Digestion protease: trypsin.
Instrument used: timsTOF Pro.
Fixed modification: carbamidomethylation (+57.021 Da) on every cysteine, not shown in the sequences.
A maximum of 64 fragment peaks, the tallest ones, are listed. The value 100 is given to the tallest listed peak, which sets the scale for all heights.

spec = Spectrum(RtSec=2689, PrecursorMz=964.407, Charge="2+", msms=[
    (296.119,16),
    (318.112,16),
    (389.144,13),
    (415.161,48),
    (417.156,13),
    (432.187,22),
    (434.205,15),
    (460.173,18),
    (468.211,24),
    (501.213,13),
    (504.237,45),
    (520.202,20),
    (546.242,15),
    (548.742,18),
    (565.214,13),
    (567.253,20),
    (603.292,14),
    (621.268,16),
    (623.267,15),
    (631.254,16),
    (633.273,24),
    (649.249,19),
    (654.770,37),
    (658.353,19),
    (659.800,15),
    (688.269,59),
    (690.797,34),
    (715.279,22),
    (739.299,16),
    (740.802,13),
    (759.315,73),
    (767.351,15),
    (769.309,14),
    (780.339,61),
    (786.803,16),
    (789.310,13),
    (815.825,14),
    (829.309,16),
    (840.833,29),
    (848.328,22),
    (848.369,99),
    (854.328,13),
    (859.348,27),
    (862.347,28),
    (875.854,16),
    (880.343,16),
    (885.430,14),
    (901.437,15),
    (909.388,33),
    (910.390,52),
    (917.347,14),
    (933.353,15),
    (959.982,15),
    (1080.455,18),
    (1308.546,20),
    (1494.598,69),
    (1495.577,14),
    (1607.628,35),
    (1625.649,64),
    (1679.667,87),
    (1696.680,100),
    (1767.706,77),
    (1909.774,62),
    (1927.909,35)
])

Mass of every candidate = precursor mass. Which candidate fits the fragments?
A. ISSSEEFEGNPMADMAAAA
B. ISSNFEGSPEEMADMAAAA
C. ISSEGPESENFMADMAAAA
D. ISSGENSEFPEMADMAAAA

A (ISSSEEFEGNPMADMAAAA).

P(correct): 99%
Assigned peaks: internal-MAD = 318.112, y5 = 434.205, b5 = 504.237, b6 = 633.273, b7 = 780.339, y9 = 848.369, b8 = 909.388, b10 = 1080.455, b12 = 1308.546, b14 = 1494.598, b15-H2O = 1607.628, b15 = 1625.649, b16-NH3 = 1679.667, b16 = 1696.680, b17 = 1767.706